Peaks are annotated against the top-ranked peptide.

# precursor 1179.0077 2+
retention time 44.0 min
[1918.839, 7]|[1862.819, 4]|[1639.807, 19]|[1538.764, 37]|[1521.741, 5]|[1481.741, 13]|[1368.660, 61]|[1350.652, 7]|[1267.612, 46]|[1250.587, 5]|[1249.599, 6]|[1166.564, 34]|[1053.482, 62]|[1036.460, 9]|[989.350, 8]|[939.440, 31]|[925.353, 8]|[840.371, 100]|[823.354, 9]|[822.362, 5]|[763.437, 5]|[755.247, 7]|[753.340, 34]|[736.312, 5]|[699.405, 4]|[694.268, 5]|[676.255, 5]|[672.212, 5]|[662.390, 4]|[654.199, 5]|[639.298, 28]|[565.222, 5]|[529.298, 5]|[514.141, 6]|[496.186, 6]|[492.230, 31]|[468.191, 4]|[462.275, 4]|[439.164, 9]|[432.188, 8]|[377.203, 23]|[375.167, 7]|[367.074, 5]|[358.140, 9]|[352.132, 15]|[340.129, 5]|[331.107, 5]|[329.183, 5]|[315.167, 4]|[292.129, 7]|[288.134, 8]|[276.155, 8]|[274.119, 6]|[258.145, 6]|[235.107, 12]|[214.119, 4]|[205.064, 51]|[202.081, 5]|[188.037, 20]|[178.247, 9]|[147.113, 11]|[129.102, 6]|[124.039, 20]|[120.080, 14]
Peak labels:
y1 +K: 147.113
y2 +E: 276.155
y3 +T: 377.203
y4 +D: 492.230
y5 +F: 639.298
y6 +N: 753.340
y7 +S: 840.371
y8 +V: 939.440
y9 +N: 1053.482
y10 +L: 1166.564
y11 +T: 1267.612
y12 +T: 1368.660
y13 +L: 1481.741
y14 +G: 1538.764
y15 +T: 1639.807
y17 +GC(+119.00): 1918.839
b2 +GM(+15.99): 205.064
b3 +F: 352.132
b4 +S: 439.164
b5 +G: 496.186
b9: 989.350
y1-H2O: 129.102
y2-H2O: 258.145
y6-NH3: 736.312
y7-H2O: 822.362
y9-NH3: 1036.460
y11-H2O: 1249.599
y11-NH3: 1250.587
y12-H2O: 1350.652
y14-NH3: 1521.741
b3-CH4SO: 288.134
b4-CH4SO: 375.167
b5-CH4SO: 432.188
b6-CH4SO: 654.199
b7-CH4SO: 755.247
b9-CH4SO: 925.353
a5: 468.191
int(SN): 202.081
int(NV): 214.119
int(FS): 235.107
int(FSG-H2O): 274.119
int(FSG): 292.129
int(TLN): 329.183
int(SGC(+119.00)): 367.074
int(FSGC(+119.00)): 514.141
Imm-F: 120.080
Assignment: GM(+15.99)FSGC(+119.00)TGLTTLNVSNFDTEK
Posterior probability: 0.90
PTMs: oxidation on M2 and cysteinylation on C6
Chemical formula: C97H153N25O37S3
Monoisotopic mass: 2356.0021 Da
Cleavages seen: 19 of 20
Observed mass: 2356.001 Da

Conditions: The origin of the sample is Prevotella intermedia ATCC 25611 = DSM 20706. Recorded for this sample: strain: ATCC 25611. The peptides come from proteins digested with trypsin. The instrument was Orbitrap Fusion Lumos.